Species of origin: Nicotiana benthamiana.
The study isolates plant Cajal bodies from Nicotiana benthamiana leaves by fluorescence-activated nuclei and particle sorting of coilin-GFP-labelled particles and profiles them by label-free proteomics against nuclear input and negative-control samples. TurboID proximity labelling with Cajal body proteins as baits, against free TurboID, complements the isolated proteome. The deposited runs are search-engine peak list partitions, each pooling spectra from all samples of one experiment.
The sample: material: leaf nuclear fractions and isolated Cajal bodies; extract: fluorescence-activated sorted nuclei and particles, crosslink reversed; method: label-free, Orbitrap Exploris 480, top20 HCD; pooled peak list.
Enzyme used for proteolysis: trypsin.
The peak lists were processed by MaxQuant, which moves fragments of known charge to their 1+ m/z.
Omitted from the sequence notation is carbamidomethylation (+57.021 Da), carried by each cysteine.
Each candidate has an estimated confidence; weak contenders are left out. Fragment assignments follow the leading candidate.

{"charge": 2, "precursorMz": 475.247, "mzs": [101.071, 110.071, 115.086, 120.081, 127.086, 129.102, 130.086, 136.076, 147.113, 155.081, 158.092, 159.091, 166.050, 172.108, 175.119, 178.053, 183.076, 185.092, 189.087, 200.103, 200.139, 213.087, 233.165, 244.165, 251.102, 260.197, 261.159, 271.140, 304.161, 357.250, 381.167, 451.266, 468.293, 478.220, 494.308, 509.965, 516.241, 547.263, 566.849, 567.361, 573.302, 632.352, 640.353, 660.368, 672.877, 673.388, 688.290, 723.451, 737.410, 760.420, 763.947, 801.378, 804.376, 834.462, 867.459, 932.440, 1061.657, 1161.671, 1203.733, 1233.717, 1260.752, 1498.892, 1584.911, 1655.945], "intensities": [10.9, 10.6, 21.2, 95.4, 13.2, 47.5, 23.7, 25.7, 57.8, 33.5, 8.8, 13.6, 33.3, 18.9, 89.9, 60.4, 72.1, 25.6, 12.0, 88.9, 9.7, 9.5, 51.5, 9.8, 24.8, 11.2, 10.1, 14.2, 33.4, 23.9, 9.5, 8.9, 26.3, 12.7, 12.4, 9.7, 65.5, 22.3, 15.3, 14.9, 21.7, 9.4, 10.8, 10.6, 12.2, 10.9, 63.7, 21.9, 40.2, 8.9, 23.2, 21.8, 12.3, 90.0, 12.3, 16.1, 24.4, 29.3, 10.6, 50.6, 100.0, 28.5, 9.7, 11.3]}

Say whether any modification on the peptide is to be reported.
Modifications to report: none.

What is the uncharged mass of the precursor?
A neutral mass of 948.479 Da follows from (m/z − 1.00728) × 2.

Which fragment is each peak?
y_1 147.11
y_2 260.20
y_3 357.25
y_4 494.31
y_6 737.41
y_7 834.46
b_2 213.09
y_1-H2O 129.10
y_1-NH3 130.09
a_2 185.09
Imm-H 110.07
Imm-W 159.09

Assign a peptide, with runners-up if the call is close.
DPGWHPIK
Reliability: near certain
Alternative assignments: none

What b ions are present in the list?
b2.

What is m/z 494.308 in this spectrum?
m/z 494.308: y_4, the last 4 residues (HPIK), charge 1+.